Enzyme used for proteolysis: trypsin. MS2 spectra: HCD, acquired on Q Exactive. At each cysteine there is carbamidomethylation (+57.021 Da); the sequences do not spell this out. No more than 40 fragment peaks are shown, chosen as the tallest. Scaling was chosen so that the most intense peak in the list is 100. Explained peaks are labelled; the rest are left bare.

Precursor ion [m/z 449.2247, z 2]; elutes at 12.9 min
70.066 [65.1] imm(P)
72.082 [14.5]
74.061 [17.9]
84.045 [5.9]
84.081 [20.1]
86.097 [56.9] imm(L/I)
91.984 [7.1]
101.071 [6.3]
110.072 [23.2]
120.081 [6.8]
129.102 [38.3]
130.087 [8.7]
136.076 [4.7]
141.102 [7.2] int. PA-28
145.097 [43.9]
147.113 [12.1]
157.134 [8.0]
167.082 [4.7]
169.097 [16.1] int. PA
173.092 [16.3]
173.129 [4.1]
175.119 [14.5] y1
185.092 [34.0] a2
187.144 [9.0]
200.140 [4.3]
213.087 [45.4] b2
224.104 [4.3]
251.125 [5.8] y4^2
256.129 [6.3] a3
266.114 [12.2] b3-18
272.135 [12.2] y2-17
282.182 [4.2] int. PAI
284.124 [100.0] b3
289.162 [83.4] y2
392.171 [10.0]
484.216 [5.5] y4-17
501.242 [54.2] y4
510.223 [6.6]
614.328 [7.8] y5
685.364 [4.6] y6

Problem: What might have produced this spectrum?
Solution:
1. DPAIPDNR: 99%

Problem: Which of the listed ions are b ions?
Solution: b2 and b3.